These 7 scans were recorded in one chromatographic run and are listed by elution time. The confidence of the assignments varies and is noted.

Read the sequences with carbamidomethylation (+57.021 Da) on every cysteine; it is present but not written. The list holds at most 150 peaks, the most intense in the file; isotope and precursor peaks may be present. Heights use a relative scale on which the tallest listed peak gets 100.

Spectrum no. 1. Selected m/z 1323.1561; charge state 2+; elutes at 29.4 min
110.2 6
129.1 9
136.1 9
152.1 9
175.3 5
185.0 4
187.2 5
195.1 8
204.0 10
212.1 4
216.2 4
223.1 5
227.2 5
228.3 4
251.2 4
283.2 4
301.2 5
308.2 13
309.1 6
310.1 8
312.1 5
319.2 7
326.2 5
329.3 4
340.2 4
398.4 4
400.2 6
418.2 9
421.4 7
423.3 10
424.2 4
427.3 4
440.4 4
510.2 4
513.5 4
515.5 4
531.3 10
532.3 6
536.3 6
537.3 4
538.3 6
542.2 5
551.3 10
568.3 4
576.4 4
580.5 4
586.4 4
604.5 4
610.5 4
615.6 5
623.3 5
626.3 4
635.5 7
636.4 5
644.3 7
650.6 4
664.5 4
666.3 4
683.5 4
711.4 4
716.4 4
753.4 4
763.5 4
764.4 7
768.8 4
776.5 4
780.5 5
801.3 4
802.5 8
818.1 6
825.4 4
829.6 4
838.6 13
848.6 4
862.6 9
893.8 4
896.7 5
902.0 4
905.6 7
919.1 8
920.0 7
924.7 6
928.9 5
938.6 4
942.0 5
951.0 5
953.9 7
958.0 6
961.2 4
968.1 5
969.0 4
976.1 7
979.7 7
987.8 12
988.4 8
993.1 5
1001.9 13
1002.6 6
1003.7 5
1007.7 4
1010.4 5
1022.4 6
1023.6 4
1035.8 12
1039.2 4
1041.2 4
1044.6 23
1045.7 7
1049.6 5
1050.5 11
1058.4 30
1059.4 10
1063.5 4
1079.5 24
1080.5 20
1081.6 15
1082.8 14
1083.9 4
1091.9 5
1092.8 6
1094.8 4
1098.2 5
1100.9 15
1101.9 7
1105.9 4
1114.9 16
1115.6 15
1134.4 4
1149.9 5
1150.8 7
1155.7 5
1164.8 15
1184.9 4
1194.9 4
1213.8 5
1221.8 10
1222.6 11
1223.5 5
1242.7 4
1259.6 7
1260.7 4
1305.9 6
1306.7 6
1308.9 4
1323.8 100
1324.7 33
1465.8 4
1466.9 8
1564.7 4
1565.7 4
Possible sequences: {"YDSTHGRFDGTVEVKDGHLIVN[+0.9840]GK": "85%"}
Modifications: deamidation on N22
Chemical formula: C115H177N33O39
Species: Escherichia coli
Annotated peaks:
110.2 → H immonium
129.1 → y1-H2O
204.0 → y2
251.2 → a2
301.2 → y3-H2O
319.2 → y3
418.2 → y4
531.3 → y5
626.3 → y6-H2O
644.3 → y6
763.5 → y7-H2O
838.6 → y8
1079.5 → b9
1080.5 → b9 iso1
1114.9 → b20++
1221.8 → b22++
1465.8 → b13
1564.7 → b14
1565.7 → b14 iso1

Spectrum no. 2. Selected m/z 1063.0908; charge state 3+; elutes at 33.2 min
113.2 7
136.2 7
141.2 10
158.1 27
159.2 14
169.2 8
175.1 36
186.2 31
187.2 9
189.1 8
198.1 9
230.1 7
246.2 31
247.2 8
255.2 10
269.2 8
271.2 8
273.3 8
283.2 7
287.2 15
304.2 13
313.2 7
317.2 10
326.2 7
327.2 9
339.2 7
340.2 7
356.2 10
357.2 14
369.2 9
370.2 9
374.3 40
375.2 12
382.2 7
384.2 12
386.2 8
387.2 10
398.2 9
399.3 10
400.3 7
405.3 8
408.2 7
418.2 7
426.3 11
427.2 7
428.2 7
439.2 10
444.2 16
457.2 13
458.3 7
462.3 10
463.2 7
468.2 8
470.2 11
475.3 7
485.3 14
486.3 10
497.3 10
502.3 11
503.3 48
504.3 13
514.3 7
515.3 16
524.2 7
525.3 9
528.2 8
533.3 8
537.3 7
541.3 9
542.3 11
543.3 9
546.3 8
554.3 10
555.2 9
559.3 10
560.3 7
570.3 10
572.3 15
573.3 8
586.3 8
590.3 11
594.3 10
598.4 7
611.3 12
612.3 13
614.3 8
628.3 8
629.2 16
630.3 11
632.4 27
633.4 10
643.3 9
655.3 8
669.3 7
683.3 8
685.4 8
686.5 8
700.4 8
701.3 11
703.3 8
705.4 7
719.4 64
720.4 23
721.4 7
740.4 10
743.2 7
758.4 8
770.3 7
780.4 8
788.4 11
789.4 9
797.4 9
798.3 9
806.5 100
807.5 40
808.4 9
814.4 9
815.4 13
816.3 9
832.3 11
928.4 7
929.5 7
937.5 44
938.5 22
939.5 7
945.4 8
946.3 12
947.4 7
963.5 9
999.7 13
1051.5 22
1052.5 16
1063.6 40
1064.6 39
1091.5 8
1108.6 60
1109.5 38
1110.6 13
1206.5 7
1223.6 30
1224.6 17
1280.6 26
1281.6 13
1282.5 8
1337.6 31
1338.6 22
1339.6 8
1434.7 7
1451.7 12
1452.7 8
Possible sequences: {"NASNDGSEGMLGAGTGMDANGGN[+0.9840]GNMSSEEQAR": "65%", "NASNDGSEGMLGAGTGMDANGGNGN[+0.9840]MSSEEQAR": "25%"}
Species: Escherichia coli
Annotated peaks (first sequence):
158.1 → a2 or y1-NH3
169.2 → b2-NH3
175.1 → y1
186.2 → b2
246.2 → y2
255.2 → b3-H2O
273.3 → b3
357.2 → y3-NH3
369.2 → b4-H2O
374.3 → y3
375.2 → y3 iso1
387.2 → b4
485.3 → y4-H2O or b5-NH3
502.3 → b5
503.3 → y4
504.3 → y4 iso1
542.3 → b6-NH3
559.3 → b6
612.3 → y11++
614.3 → y5-H2O
628.3 → b7-H2O
629.2 → b7-NH3
632.4 → y5
633.4 → y5 iso1
719.4 → y6
720.4 → y6 iso1
788.4 → y7-H2O
806.5 → y7
807.5 → y7 iso1
814.4 → b9-H2O
815.4 → b9-NH3
816.3 → b9-NH3 iso1
832.3 → b9
937.5 → y8
938.5 → y8 iso1
945.4 → b10-H2O or b21-H2O++
963.5 → b10
1051.5 → y9
1052.5 → y9 iso1
1091.5 → y10-NH3
1108.6 → y10
1109.5 → y10 iso1
1206.5 → y11-NH3
1223.6 → y11
1224.6 → y11 iso1
1280.6 → y12
1281.6 → y12 iso1
1337.6 → y13
1338.6 → y13 iso1
1434.7 → y14-NH3
1451.7 → y14
1452.7 → y14 iso1

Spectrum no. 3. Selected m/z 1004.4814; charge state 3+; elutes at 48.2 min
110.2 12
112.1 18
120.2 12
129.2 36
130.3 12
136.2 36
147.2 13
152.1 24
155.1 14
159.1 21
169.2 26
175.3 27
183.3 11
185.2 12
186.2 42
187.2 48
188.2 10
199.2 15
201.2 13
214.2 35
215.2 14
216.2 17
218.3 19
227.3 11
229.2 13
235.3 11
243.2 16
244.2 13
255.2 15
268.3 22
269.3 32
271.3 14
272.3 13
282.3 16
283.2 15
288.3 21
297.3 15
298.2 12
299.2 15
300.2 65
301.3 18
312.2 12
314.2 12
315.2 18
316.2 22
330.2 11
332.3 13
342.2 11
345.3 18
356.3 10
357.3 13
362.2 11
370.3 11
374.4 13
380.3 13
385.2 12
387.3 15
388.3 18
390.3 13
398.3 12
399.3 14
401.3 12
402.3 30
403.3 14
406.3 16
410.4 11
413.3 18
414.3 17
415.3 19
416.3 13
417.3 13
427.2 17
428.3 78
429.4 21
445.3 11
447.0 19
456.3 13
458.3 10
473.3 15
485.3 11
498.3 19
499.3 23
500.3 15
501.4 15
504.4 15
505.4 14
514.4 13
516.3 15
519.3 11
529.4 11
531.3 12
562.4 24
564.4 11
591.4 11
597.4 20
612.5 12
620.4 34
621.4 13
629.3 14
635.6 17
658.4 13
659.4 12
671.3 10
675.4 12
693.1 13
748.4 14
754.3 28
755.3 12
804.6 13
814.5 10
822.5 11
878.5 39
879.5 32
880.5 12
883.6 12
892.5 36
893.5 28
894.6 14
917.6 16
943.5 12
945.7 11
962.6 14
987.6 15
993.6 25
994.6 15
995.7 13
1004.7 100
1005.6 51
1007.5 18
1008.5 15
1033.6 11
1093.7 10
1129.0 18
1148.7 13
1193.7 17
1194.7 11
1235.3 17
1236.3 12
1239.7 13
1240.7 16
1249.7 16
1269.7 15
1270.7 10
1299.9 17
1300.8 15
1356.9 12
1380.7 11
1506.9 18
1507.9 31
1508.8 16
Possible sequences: {"DALLENVTVREDGTIDFDDGSKTENTR with an M+1 precursor": "85%"}
Modifications: none
Chemical formula: C124H200N36O51
Species: Escherichia coli
Annotated peaks:
120.2 → F immonium
159.1 → a2
169.2 → b2-H2O
175.3 → y1
187.2 → b2
282.3 → b3-H2O
300.2 → b3
390.3 → y3
413.3 → b4
501.4 → y4-H2O
514.4 → a5
519.3 → y4
620.4 → y5
621.4 → y5 iso1
748.4 → y6
892.5 → y8
993.6 → b18-H2O++
1007.5 → y9
1008.5 → y9 iso1
1093.7 → b10-H2O
1235.3 → y22++
1240.7 → b11
1269.7 → y11
1270.7 → y11 iso1
1299.9 → y23++

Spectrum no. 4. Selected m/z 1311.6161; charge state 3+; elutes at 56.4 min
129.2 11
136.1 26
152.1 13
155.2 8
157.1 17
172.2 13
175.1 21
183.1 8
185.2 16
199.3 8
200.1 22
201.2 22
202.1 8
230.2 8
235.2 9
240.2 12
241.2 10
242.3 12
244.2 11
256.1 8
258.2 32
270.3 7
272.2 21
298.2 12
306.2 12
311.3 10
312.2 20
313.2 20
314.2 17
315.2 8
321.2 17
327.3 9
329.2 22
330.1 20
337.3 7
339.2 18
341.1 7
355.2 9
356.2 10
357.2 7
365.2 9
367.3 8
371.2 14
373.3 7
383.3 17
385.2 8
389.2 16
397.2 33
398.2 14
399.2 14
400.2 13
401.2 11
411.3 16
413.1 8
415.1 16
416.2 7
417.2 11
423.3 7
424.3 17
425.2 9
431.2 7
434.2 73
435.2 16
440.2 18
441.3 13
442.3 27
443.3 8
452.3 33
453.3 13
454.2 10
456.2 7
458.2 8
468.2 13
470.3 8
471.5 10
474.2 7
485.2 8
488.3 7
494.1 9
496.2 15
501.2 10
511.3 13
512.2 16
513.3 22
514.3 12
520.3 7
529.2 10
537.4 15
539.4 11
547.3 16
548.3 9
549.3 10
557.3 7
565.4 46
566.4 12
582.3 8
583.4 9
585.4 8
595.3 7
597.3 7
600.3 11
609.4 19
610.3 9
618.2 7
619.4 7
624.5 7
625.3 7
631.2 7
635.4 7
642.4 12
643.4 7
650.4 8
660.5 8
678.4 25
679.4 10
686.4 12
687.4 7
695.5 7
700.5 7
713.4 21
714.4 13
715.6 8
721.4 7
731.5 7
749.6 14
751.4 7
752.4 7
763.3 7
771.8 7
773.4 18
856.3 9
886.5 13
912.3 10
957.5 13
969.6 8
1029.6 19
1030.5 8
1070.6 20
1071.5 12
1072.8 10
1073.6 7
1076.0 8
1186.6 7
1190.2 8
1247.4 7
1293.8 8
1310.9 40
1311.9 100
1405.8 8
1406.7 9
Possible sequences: {"AIQEAEAYPGPSLIIAYSPCEEHGYDLALSHDQMR with an M+1 precursor": "99%"}
Modifications: only the fixed ones
Chemical formula: C172H259N45O57S2
Species: Escherichia coli
Annotated peaks:
136.1 → Y immonium
175.1 → y1
185.2 → b2
306.2 → y2
417.2 → y3-NH3
434.2 → y3
435.2 → y3 iso1
442.3 → b4
443.3 → b4 iso1
496.2 → b5-NH3
513.3 → b5
549.3 → y4
642.4 → b6
643.4 → b6 iso1
713.4 → b7
773.4 → y6
886.5 → y7
957.5 → y8
1029.6 → y17++
1070.6 → y9
1071.5 → y9 iso1
1190.2 → y20++
1405.8 → y12
1406.7 → y12 iso1

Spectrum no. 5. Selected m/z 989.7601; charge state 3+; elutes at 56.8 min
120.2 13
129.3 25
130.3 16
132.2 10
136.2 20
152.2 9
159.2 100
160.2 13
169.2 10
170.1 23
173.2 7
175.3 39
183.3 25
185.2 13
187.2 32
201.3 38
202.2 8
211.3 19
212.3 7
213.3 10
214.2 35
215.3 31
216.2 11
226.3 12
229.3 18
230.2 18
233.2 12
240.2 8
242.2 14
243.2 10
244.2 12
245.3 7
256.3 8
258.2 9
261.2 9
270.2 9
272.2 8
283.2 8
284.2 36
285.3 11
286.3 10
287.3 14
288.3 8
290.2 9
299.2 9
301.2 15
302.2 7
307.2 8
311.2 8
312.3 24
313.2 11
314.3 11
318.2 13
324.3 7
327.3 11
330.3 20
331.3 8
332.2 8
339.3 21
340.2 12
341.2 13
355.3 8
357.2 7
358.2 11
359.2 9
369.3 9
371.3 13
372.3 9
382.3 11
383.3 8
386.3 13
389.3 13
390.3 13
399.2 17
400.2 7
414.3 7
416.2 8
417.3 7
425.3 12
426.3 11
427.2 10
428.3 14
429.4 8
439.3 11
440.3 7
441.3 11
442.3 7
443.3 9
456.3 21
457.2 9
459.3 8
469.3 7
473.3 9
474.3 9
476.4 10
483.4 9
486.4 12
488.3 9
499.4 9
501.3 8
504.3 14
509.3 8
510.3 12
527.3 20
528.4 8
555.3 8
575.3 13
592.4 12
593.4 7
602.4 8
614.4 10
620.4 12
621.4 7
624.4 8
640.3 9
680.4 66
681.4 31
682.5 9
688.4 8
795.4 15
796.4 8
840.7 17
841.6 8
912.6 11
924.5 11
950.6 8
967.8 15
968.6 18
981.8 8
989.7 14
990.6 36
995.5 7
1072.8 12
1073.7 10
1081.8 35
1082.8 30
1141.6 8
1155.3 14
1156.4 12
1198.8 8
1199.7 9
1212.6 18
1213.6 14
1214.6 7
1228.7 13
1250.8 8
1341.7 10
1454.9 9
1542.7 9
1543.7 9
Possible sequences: {"WNDGVSFPIQSGHGCLGCAEN[+0.9840]GFWDR": "98%"}
Modifications: deamidation on N21
Chemical formula: C129H179N37O41S2
Species: Escherichia coli
Annotated peaks:
120.2 → F immonium
159.2 → W immonium
175.3 → y1
272.2 → y2-H2O
283.2 → b2-H2O
284.2 → b2-NH3
290.2 → y2
301.2 → b2
399.2 → b3-NH3
416.2 → b3
456.3 → b4-NH3
459.3 → y3-NH3
473.3 → b4
476.4 → y3
555.3 → b5-NH3
680.4 → y5
681.4 → y5 iso1
795.4 → y6
796.4 → y6 iso1
840.7 → y14++
912.6 → y16++
924.5 → y7
995.5 → y8
1081.8 → y19++
1155.3 → y20++ or y9
1198.8 → y21++
1212.6 → y10
1213.6 → y10 iso1
1542.7 → y13
1543.7 → y13 iso1

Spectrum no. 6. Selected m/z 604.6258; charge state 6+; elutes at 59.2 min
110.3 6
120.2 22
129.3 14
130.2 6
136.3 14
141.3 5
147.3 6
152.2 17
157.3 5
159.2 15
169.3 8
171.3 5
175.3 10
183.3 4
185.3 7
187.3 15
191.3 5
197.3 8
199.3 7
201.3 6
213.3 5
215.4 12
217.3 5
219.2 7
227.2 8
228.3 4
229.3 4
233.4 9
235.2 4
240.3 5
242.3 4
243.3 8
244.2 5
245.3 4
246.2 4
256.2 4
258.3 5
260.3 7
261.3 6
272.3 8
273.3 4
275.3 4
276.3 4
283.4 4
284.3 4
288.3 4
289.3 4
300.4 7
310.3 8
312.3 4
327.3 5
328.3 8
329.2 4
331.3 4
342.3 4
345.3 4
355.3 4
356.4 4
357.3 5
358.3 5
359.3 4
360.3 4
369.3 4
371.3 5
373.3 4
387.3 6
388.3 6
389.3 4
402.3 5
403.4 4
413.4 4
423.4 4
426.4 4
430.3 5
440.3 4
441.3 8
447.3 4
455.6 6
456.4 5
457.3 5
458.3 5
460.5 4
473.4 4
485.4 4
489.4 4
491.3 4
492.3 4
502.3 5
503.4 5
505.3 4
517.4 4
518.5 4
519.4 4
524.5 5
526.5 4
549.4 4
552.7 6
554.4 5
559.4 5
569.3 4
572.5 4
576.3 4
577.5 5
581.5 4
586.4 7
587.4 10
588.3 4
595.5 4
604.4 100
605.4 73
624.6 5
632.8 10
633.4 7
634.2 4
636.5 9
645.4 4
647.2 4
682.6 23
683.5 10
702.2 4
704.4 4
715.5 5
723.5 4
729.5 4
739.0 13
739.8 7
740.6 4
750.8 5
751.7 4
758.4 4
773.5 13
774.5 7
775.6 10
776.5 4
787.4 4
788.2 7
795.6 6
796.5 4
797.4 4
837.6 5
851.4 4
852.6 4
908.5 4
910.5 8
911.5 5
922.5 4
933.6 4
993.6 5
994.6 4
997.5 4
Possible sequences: {"GEMPETLLEIMQKEQCDLLVCGHHHSFINR with an M+1 precursor": "98%"}
Modifications: only the fixed ones
Chemical formula: C154H245N45O48S4
Species: Escherichia coli
Annotated peaks:
120.2 → F immonium
159.2 → a2
175.3 → y1
187.3 → b2
289.3 → y2
402.3 → y3
549.4 → y4
636.5 → y5
645.4 → b6
682.6 → y11++
739.0 → y12++
758.4 → b7
773.5 → y6
774.5 → y6 iso1
910.5 → y7
911.5 → y7 iso1

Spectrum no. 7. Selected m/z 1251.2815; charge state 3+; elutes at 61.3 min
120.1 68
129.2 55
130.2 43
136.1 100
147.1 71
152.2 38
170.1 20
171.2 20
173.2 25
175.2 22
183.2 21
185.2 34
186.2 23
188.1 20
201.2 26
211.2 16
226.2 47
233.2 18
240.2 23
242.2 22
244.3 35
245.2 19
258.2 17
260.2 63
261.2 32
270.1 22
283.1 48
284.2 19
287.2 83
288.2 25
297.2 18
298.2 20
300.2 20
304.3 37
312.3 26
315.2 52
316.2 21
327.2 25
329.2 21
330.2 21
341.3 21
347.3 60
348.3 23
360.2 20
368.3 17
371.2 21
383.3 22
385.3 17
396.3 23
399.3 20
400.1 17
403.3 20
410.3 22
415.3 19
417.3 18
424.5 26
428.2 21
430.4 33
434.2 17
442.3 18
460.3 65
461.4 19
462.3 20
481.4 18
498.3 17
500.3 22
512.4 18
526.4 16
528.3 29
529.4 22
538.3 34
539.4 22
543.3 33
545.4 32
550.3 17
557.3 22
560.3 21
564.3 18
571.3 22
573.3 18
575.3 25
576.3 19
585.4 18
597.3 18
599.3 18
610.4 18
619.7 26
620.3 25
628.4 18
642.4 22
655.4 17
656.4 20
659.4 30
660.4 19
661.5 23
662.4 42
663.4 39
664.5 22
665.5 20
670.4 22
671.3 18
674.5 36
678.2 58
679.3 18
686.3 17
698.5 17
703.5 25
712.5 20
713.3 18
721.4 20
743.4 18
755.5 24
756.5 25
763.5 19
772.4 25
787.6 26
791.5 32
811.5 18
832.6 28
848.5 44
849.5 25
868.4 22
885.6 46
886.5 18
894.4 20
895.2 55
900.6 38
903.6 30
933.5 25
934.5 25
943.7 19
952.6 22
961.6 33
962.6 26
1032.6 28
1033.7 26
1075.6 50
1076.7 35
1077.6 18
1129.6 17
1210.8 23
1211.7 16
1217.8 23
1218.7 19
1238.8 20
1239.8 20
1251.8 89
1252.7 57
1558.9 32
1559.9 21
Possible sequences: {"FRPYVGAGINYTTFFDNGFNDHGKEAGLSDLSLK with an M+1 precursor": "75%", "FRPYVGAGINYTTFFDN[+0.9840]GFNDHGKEAGLSDLSLK": "20%"}
Species: Escherichia coli
Annotated peaks (first sequence):
120.1 → F immonium
129.2 → y1-H2O
136.1 → Y immonium
147.1 → y1
201.2 → b3++
242.2 → y2-H2O
260.2 → y2
283.1 → b4++
287.2 → b2-NH3
304.3 → b2
329.2 → y3-H2O
347.3 → y3
396.3 → b7++
442.3 → y4-H2O
460.3 → y4
461.4 → y4 iso1
481.4 → b9++
538.3 → b10++
564.3 → b4
575.3 → y5
662.4 → y6
670.4 → b12++
763.5 → a7
791.5 → b7
848.5 → b8
849.5 → b8 iso1
894.4 → y17++
903.6 → y9
933.5 → a9
961.6 → b9
962.6 → b9 iso1
1032.6 → y10
1075.6 → b10
1076.7 → b10 iso1
1217.8 → y12
1218.7 → y12 iso1

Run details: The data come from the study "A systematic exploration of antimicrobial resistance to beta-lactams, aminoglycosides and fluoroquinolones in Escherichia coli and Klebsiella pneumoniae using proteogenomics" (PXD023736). Derived from Escherichia coli. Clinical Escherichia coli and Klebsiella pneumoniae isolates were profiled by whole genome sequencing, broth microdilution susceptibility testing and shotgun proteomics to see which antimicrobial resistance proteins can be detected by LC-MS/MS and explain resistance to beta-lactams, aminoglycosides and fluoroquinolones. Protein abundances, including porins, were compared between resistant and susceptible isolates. The sample: material: cell pellet; medium: Mueller-Hinton II broth; time: overnight culture. Proteins were cut into peptides with trypsin. Spectra were recorded on Orbitrap Fusion Lumos using HCD fragmentation. Low-resolution MS/MS; allow 0.5 m/z on fragment masses.